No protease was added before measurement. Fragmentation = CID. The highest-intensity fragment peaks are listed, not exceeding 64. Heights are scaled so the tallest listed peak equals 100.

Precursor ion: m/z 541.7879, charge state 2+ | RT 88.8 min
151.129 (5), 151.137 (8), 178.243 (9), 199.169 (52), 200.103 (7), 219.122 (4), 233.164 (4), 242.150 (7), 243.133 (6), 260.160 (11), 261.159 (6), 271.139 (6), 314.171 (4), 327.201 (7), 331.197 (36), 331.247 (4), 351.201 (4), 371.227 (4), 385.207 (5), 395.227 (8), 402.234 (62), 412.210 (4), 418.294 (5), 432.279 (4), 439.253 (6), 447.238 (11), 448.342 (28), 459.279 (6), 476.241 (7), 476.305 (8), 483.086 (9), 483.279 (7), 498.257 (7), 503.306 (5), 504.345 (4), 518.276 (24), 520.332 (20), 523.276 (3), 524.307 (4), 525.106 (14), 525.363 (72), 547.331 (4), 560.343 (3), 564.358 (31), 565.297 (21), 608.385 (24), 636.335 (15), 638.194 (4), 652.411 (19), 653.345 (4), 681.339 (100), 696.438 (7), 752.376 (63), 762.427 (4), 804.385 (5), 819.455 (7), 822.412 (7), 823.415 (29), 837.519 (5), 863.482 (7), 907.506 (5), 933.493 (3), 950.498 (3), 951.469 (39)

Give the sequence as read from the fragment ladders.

Precursor record: m/z 541.7879 | charge 2+ | neutral mass 1081.561 Da.

The y ions, taken from the C-terminus, build up from water plus a proton (19.018):
y2 260.160: +241.142 = a gap consistent with L/I + Q
y3 331.197: +71.037 = A
y4 402.234: +71.037 = A
y5 565.297: +163.063 = Y
y6 636.335: +71.038 = A
y7 822.412: +186.077 = W
From the last y ion up to MH+: 260.16 = a gap consistent with F + L/I

b ladder, starting at 1.007 for a proton, read from the N-terminus:
b2 261.159: +260.152 = a gap consistent with F + L/I
b3 447.238: +186.079 = W
b4 518.276: +71.038 = A
b5 681.339: +163.063 = Y
b6 752.376: +71.037 = A
b7 823.415: +71.039 = A
b8 951.469: +128.054 = Q
Mass difference, last b ion to MH+ minus H2O: 113.09 = L/I

That gives {260.152}WAYAAQL; these steps do not settle the rest. Any L could be I.

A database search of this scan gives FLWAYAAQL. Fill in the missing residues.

260.152 = FL (calculated 260.152)
Total: 1081.560 Da calculated, 1081.561 Da from the precursor.

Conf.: 99%
What each peak is: 260.160 = y2, 331.197 = y3, 402.234 = y4, 565.297 = y5, 636.335 = y6, 822.412 = y7, 261.159 = b2, 447.238 = b3, 518.276 = b4, 681.339 = b5, 752.376 = b6, 823.415 = b7, 951.469 = b8, 242.150 = y2-H2O, 243.133 = y2-NH3, 314.171 = y3-NH3, 385.207 = y4-NH3, 233.164 = a2, 653.345 = a5, 200.103 = AQ internal, 271.139 = AAQ internal